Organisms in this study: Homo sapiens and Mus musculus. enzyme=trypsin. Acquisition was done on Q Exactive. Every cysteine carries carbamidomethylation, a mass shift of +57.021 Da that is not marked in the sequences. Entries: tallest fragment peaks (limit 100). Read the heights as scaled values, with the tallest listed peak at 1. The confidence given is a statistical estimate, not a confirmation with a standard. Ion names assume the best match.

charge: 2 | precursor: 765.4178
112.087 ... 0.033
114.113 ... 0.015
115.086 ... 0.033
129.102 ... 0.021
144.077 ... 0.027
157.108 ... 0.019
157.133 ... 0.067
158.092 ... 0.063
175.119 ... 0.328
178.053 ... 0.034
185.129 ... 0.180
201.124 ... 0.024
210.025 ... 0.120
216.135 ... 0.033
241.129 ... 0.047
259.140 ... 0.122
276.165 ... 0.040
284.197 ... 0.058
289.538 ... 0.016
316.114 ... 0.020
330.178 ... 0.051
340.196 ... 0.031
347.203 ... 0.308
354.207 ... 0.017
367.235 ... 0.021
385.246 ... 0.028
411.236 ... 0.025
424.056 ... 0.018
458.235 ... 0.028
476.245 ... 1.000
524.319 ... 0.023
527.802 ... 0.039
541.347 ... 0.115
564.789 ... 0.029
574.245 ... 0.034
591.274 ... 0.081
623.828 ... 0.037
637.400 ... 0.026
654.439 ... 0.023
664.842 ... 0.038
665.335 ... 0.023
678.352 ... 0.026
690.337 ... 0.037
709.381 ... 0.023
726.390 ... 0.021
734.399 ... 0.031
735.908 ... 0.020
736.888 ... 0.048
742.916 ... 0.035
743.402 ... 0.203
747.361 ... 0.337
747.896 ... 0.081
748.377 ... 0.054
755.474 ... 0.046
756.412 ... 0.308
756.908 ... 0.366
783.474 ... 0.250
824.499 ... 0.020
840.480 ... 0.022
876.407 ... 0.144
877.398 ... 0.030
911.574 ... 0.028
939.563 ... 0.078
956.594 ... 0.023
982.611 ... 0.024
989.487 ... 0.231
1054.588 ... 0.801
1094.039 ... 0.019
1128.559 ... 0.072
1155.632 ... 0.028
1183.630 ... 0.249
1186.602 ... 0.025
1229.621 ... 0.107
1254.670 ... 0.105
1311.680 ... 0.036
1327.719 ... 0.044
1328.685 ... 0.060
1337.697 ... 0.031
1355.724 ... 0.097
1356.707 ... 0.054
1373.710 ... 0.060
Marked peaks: 112.087 [imm(R-17)]; 157.108 [y1-18]; 157.133 [a2]; 158.092 [y1-17]; 175.119 [y1]; 185.129 [b2]; 201.124 [int VT]; 259.140 [y2-17]; 276.165 [y2]; 284.197 [b3]; 316.114 [int DEA]; 330.178 [y3-17]; 347.203 [y3]; 367.235 [b4-18]; 385.246 [b4]; 458.235 [y4-18]; 476.245 [y4]; 524.319 [b5-17]; 527.802 [b10(2+)]; 541.347 [b5]; 564.789 [y10-17(2+)]; 574.245 [y5-17]; 591.274 [y5]; 623.828 [y11(2+)]; 637.400 [b6-17]; 654.439 [b6]; 664.842 [y12-17(2+)]; 678.352 [b13(2+)]; 690.337 [y6]; 747.361 [y7]; 755.474 [a7]; 756.412 [p-18(2+)]; 756.908 [p-17(2+)]; 783.474 [b7]; 840.480 [b8]; 876.407 [y8]; 911.574 [a9]; 939.563 [b9]; 989.487 [y9]; 1054.588 [b10]; 1128.559 [y10-17]; 1155.632 [a11]; 1183.630 [b11]; 1229.621 [y11-17]; 1254.670 [b12]; 1327.719 [y12-18]; 1328.685 [y12-17]; 1337.697 [b13-18]; 1355.724 [b13]
First choice: LAVTRLEGVDEATR
How sure: 99%
Next best: none close
Mods: none | Precursor mass error: +0.1 ppm | Matched intensity: 83% | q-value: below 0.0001 | Taxon: Homo sapiens | Precursor neutral mass: 1528.821 Da